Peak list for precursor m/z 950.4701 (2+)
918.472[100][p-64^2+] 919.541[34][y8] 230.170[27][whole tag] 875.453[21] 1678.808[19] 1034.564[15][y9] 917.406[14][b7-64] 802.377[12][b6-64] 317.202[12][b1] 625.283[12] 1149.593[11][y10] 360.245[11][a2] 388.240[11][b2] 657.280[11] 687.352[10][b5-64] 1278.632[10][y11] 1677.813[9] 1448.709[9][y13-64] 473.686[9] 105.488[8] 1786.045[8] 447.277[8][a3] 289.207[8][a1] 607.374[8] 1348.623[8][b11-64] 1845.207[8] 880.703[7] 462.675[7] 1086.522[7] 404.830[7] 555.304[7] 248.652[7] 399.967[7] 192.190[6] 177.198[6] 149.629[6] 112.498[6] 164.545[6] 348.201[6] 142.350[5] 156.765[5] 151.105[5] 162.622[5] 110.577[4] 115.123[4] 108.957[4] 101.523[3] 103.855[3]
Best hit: [TMT6plex]-SASM[Oxidation]EDDFNAVLLSR 90%
Formula: C77[13C]4H131N20[15N]O29S
Monoisotopic mass: 1898.9247 Da
Precursor mass error: +0.5 ppm
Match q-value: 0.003
Order taken from the database: S3-M4, F8-R15

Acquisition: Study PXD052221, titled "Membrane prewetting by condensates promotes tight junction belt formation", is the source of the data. The sample comes from Canis lupus familiaris. Recorded for this sample: strain: MDCK-II. Protein cleavage by trypsin. Analysis was carried out on Orbitrap Fusion Lumos.